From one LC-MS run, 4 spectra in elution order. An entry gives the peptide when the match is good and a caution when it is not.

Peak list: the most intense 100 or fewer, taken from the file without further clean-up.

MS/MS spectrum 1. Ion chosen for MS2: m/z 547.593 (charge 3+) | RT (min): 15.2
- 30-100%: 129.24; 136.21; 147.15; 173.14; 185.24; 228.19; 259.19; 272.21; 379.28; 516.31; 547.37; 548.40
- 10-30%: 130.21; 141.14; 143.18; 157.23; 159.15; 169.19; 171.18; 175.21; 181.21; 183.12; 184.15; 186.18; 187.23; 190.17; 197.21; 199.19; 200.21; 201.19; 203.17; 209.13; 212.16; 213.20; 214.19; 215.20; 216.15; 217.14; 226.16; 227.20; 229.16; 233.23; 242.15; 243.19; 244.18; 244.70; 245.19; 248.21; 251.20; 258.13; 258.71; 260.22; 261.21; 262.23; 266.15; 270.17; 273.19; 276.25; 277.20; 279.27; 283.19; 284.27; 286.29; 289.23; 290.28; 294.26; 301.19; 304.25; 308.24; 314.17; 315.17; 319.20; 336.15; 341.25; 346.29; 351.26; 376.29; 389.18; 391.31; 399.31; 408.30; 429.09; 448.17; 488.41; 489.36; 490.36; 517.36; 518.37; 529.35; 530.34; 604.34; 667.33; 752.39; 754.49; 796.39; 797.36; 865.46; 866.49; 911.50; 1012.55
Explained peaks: 147.15 (y1), 294.26 (y2), 408.30 (y3), 667.33 (y6), 796.39 (y7), 911.50 (y8), 1012.55 (y9), 752.39 (y14(2+)), 209.13 (b2), 266.15 (b3), 379.28 (b4), 190.17 (b4(2+)), 258.71 (b5(2+)), 315.17 (b6(2+)), 276.25 (y2-18), 248.21 (b3-18), 181.21 (a2), 516.31 (b5 or b10(2+))
Candidate: HAGIHLTDEGSDNFK
Estimated confidence: 0.99
Monoisotopic mass: 1639.7590 Da
Protein: Large ribosomal subunit protein uL15m (412367, A0A7M7R8H8)
Order not fixed by the main ion series: G10-D12

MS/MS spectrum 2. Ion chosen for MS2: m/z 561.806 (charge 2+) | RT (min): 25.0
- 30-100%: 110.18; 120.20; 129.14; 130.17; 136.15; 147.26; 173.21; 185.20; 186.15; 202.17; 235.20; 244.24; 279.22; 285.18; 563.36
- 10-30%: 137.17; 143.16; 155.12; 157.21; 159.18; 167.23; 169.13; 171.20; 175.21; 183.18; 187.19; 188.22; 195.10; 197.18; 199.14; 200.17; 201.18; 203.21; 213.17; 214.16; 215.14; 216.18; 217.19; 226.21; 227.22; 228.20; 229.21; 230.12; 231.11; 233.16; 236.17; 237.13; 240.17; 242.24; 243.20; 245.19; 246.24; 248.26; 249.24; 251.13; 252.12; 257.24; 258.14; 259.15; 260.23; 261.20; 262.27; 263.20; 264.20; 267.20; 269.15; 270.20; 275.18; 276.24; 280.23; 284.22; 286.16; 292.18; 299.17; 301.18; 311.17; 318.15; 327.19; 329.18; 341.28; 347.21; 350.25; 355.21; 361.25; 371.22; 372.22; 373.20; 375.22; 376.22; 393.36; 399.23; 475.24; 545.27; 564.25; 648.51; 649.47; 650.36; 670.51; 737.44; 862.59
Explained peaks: -
Candidate: not identified

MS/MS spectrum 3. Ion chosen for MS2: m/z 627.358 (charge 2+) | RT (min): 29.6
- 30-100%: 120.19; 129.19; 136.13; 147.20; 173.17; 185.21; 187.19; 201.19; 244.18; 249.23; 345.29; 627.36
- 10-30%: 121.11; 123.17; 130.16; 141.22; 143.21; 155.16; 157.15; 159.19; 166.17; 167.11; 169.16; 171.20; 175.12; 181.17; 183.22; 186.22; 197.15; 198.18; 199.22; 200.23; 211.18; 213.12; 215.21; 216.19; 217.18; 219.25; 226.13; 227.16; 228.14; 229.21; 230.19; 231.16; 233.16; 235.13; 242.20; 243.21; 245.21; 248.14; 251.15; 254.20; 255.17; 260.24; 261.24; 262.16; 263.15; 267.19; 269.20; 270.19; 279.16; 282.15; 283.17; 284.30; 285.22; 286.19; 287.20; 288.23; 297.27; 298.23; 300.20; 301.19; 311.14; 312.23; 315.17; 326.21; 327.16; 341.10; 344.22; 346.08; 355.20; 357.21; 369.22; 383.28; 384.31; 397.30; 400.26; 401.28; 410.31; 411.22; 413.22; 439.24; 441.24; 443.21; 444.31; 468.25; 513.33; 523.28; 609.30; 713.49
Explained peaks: 147.20 (y1), 248.14 (y2), 345.29 (y3), 713.49 (y7), 187.19 (b2), 300.20 (b3), 129.19 (y1-18), 169.16 (b2-18), 282.15 (b3-18), 410.31 (b5-18), 159.19 (a2), 400.26 (a5)
Candidate: EGIAGLPTAVPTK
Estimated confidence: 0.90
Monoisotopic mass: 1252.7027 Da
Protein: Autophagy-related protein 16 isoform X1 (LOC725024, A0A7M7MNM4)
Order not fixed by the main ion series: E1-G2, A4-L6, P7-V10

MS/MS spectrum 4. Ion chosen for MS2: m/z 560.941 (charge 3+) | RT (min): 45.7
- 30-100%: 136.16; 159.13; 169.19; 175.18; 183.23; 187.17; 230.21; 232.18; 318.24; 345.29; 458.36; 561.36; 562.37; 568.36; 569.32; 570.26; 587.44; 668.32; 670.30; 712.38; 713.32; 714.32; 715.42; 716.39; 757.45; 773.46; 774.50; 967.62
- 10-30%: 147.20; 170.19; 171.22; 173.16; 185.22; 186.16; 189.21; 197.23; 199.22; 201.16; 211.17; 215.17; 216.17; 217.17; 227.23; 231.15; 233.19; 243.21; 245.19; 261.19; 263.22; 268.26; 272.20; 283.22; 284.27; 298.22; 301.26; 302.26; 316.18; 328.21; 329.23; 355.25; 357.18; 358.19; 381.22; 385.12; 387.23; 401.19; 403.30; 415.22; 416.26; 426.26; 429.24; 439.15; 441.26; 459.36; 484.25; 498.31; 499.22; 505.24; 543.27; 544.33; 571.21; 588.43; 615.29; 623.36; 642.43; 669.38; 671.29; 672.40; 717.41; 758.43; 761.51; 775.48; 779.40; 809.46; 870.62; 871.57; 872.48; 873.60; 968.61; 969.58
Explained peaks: -
Candidate: no peptide assigned

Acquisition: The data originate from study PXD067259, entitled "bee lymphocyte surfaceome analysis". Sampled organism(s): Apis mellifera. Sample conditions: material: hemocytes; extract: cell-surface tryptic shaving peptides. Proteins were cut into peptides with trypsin. Fragment spectra were generated by HCD and measured on Orbitrap Exploris 240. Fragment masses are of low resolution, good to about 0.5 m/z.